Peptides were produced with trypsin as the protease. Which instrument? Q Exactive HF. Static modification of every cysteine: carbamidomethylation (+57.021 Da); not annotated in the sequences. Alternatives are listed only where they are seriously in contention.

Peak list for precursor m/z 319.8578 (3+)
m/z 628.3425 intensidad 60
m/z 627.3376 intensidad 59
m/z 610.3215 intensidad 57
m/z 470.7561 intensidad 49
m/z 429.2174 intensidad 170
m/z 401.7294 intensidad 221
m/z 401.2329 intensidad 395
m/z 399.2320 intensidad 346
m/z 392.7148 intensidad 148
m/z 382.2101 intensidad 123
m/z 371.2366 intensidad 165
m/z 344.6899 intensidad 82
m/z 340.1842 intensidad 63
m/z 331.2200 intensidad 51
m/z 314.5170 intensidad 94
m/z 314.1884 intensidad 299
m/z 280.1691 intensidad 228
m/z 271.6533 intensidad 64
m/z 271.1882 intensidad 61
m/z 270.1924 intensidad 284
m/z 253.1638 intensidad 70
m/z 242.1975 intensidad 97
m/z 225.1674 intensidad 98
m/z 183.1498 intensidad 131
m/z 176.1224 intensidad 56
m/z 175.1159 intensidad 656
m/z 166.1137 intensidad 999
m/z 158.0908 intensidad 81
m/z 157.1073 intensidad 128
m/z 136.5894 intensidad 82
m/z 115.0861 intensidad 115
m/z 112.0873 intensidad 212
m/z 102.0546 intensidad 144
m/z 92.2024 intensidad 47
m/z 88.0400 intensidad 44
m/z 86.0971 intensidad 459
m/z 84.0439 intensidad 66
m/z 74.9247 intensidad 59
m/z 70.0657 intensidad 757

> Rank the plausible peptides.
1. RLELDRR (99%)

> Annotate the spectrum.
331.22 → y2
166.11 → y2++
280.17 → y4++
344.69 → y5++
401.23 → y6++
270.19 → b2
399.23 → b3
157.11 → y1-H2O
158.09 → y1-NH3
429.22 → y3-NH3
271.65 → y4-NH3++
392.71 → y6-NH3++
253.16 → b2-NH3
382.21 → b3-NH3
610.32 → b5-NH3
242.20 → a2
371.24 → a3
84.04 → E-H2O immonium
86.10 → L/I immonium
88.04 → D immonium
102.05 → E immonium
112.09 → R-NH3 immonium

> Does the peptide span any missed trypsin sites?
Yes: after R1 and R6 (2 in all).

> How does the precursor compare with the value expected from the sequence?
The calculated m/z is 319.8578, so the error is 0.0 ppm.

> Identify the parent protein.
Endopeptidase O (pepO, A0A0H2ZQ35, Streptococcus pneumoniae), residues 188 to 194.

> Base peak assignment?
The peak at m/z 166.1137 is the ion y2++, which here means the last 2 residues (RR), charge 2+.